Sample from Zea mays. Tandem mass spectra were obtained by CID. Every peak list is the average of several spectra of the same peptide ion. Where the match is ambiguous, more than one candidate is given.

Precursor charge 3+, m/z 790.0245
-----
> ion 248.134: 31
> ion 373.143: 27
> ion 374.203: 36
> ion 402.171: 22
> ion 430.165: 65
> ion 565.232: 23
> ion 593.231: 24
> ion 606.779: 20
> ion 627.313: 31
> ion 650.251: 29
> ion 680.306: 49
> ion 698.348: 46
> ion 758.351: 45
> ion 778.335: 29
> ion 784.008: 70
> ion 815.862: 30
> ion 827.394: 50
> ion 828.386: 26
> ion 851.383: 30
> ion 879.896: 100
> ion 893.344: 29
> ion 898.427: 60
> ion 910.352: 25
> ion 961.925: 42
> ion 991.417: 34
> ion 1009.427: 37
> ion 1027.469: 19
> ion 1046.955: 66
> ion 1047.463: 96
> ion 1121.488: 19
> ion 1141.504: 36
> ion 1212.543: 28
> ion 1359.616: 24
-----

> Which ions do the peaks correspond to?
627.313 [y5] | 698.348 [y6] | 827.394 [y7] | 898.427 [y8] | 1027.469 [y9] | 1141.504 [y10] | 1212.543 [y11] | 606.779 [y11++] | 1359.616 [y12] | 680.306 [y12++] | 758.351 [y14++] | 815.862 [y15++] | 851.383 [y16++] | 879.896 [y17++] | 1046.955 [y21++] | 910.352 [b10] | 1009.427 [b11] | 373.143 [b4-NH3] | 430.165 [b5-NH3] | 593.231 [b6-NH3] | 650.251 [b7-NH3] | 893.344 [b10-NH3] | 991.417 [b11-H2O] | 248.134 [a2] | 784.008 [precursor-H2O+++] | 828.386 [y7 isotope] | 1047.463 [y21++ isotope]

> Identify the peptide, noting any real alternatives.
1) QFGGGYGADGVFANEAEAQQHSK (confidence 99%)

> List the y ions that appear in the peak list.
y5, y6, y7, y8, y9, y10, y11, y12, y14, y15, y16, y17 and y21.

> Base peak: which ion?
m/z 879.896 is identified as y17++, representing the last 17 residues (GADGVFANEAEAQQHSK), charge 2+.